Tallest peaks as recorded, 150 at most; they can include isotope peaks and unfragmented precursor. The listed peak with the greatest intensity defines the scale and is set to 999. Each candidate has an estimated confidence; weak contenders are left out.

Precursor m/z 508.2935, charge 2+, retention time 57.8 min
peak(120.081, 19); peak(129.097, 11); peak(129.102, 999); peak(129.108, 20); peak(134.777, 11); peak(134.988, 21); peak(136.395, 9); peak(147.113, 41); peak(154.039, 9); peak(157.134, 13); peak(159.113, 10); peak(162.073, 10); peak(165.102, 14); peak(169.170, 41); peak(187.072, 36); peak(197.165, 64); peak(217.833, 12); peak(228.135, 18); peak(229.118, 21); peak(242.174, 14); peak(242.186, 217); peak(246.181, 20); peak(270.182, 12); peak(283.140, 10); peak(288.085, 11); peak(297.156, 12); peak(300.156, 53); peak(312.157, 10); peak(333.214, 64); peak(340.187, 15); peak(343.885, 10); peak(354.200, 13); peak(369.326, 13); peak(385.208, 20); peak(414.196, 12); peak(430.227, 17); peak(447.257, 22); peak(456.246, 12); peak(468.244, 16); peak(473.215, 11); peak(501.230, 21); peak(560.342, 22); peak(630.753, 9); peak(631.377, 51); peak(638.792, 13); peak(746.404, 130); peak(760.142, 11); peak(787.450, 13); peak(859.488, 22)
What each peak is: 147.11 y1, 246.18 y2, 333.21 y3, 447.26 y4, 560.34 y5, 631.38 y6, 746.40 y7, 859.49 y8, 270.18 b2, 385.21 b3, 456.25 b4, 430.23 y4-NH3, 129.10 a1, 242.19 a2, 187.07 int(DA), 228.14 int(LN), 229.12 int(LD), 300.16 int(LDA), 414.20 int(DALN)
What it could be:
1) [Carbamidomethyl]-VLDALNSVK [fairly confident, 90%]
Modifications: carbamidomethylation on the N-terminus
Elemental formula: C44H78N12O15
Calculated mass: 1014.5710 Da
Mass error: +1.5 ppm
Share of listed intensity explained: 79%
Cleavages seen: 8 of 8
Source protein: Carbonic anhydrase 1 (Ca1, P13634)
Measured neutral mass: 1014.572 Da
Residues whose order the peaks leave open: none

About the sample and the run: Source species: Mus musculus. Sample details: fraction: SAX fraction pH 11. Proteins were subjected to digestion with trypsin. Fragmentation method: HCD.